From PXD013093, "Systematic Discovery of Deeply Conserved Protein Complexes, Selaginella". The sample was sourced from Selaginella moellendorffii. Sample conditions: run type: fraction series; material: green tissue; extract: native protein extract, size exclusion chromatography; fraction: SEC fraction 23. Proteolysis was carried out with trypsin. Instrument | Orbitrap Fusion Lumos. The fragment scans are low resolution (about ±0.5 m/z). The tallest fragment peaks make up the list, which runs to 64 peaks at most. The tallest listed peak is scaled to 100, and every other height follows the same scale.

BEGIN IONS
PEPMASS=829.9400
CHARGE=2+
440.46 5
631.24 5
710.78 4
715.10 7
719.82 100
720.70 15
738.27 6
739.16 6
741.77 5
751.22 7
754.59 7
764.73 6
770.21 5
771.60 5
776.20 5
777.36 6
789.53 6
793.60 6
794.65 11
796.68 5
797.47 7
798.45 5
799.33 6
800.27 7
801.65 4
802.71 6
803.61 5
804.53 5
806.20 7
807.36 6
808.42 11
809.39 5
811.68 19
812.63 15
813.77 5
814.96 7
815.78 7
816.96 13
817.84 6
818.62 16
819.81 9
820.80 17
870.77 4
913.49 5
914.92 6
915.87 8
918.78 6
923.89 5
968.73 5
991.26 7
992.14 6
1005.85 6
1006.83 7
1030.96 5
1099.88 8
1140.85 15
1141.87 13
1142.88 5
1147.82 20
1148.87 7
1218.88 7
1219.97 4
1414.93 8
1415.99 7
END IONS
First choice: GYPSIGDVQ[+0.9840]STLPVPK, probability 70%; or GYPSIGDVQSTLPVPK via the M+1 peak, probability 20%
Observed mass: 1657.865 Da
Fragment matches (best match): 440.46 = y4, 719.82 = y14++, 789.53 = b8, 820.80 = p-H2O++